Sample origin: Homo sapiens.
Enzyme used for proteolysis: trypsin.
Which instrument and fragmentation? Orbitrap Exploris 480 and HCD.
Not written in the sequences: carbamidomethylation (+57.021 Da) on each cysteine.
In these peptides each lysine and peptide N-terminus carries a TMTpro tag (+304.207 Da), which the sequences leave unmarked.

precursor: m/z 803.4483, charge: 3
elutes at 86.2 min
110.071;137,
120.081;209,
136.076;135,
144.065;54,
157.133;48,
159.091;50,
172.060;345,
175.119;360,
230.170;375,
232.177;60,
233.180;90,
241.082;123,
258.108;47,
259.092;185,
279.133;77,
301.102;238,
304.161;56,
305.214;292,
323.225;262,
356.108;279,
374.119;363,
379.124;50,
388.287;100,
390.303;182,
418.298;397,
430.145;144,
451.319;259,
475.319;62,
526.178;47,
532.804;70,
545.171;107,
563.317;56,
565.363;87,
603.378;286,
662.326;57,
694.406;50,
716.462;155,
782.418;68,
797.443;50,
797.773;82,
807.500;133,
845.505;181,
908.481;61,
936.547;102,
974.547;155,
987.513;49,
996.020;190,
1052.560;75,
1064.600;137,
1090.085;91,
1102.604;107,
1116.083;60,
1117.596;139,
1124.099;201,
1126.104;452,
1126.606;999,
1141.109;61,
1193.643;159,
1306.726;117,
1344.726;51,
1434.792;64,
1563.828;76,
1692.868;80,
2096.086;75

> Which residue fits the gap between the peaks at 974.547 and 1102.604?
For a gap of 128.057, the match is glutamine (Q), with residue mass 128.059.

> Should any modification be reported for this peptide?
No, nothing to report.

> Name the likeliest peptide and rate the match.
IGQLEEQLEQEAKER
Match probability: 99%

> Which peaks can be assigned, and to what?
175.12 y1, 304.16 y2, 807.50 y4, 936.55 y5, 1064.60 y6, 532.80 y6++, 1193.64 y7, 1306.73 y8, 1434.79 y9, 1563.83 y10, 782.42 y10++, 1692.87 y11, 996.02 y14++, 418.30 b1, 475.32 b2, 603.38 b3, 716.46 b4, 845.51 b5, 974.55 b6, 1102.60 b7, 1344.73 b9, 987.51 y14-NH3++, 390.30 a1, 797.44 p-H2O+++, 797.77 p-NH3+++, 305.21 cleaved tag

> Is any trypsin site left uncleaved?
Yes, 1; the enzyme did not cut after K13.

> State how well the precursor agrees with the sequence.
The m/z should be 803.4474 in theory, so the error is +1.1 ppm.

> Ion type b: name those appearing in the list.
b1, b2, b3, b4, b5, b6, b7 and b9.